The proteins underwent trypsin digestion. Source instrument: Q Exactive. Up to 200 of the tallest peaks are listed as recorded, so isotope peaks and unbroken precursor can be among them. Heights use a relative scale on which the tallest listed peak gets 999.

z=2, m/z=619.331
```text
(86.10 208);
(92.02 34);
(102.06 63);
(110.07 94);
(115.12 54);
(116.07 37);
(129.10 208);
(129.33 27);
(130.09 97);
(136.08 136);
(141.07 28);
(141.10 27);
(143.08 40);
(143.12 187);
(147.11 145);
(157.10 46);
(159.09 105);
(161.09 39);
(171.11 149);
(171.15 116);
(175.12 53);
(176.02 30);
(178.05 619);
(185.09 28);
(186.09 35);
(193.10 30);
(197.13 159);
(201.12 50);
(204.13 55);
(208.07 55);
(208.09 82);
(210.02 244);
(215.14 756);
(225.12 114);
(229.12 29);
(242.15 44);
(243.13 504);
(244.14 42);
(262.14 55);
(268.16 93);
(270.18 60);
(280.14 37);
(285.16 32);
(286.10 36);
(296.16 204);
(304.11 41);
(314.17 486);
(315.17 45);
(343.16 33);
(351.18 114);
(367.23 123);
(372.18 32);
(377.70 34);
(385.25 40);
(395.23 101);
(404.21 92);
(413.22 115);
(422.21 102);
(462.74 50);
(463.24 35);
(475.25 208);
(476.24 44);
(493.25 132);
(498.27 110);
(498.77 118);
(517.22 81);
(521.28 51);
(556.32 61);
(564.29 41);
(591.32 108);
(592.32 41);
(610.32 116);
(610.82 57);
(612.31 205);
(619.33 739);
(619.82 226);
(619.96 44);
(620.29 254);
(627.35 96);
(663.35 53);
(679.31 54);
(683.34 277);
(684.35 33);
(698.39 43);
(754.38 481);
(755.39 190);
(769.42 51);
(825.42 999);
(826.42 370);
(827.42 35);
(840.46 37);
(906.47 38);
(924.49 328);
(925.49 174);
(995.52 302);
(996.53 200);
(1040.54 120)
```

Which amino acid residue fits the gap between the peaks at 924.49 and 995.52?
The residue mass of alanine (A) is 71.04, which matches the gap of 71.03.

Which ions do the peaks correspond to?
- 86.10: immonium L/I
- 102.06: a1
- 110.07: immonium H
- 129.10: y1-H2O
- 130.09: y1-NH3
- 143.08: int. AA
- 143.12: int. AV-CO
- 147.11: y1
- 171.11: int. AV
- 215.14: a2
- 225.12: b2-H2O
- 242.15: int. AVA
- 243.13: b2
- 244.14: b2 13C
- 262.14: y2
- 280.14: int. AAH
- 296.16: b3-H2O
- 314.17: b3
- 315.17: b3 13C
- 351.18: int. AAAH
- 377.70: y8^2
- 395.23: b4-H2O
- 404.21: y4
- 413.22: y9^2
- 462.74: y10^2
- 463.24: y10^2 13C
- 475.25: y5
- 498.27: y11^2
- 498.77: y11^2 13C
- 610.32: precursor-H2O^2
- 610.82: precursor-H2O^2 13C
- 612.31: y6
- 619.33: precursor^2
- 683.34: y7
- 684.35: y7 13C
- 754.38: y8
- 755.39: y8 13C
- 825.42: y9
- 826.42: y9 13C
- 827.42: y9 13C2
- 906.47: y10-H2O
- 924.49: y10
- 925.49: y10 13C
- 995.52: y11
- 996.53: y11 13C

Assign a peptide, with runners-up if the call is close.
ELAVAAAHAAADK
Match probability: 99%

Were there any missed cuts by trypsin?
No.

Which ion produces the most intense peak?
You are looking at y9 at m/z 825.42, which corresponds to the last 9 residues (AAAHAAADK), charge 1+.

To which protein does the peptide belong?
Ribosomal silencing factor RsfS (rsfS, A0A9R0UBZ2), residues 9 to 21.

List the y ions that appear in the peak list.
y1, y2, y4, y5, y6, y7, y8, y9, y10 and y11.